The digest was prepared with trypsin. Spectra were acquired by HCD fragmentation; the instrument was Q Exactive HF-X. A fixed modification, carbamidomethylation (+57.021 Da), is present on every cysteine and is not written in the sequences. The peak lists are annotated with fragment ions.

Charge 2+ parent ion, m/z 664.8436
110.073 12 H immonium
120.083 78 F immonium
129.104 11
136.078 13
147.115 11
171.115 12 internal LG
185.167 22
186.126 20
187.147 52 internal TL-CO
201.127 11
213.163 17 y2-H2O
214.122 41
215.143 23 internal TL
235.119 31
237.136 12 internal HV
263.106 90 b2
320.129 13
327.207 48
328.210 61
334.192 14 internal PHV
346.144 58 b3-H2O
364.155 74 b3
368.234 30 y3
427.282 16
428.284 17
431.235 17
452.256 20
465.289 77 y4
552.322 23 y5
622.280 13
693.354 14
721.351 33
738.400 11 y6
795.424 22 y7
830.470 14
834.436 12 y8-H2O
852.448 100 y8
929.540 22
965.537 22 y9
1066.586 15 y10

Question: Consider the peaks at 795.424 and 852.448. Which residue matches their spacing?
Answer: The distance between the peaks is 57.024, which fits the residue mass of glycine (G), 57.021.

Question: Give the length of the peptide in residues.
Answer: It contains 12 residues.

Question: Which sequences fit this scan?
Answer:
1. FDTLGGWSPHVL (confidence 0.99)

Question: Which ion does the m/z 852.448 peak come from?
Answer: The peak at m/z 852.448 is the ion y8, which here means the last 8 residues (GGWSPHVL), charge 1+.

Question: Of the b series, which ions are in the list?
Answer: b2 and b3.

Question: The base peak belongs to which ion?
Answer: At m/z 852.448: y8, corresponding to the last 8 residues (GGWSPHVL), charge 1+.

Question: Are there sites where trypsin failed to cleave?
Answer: Zero missed sites.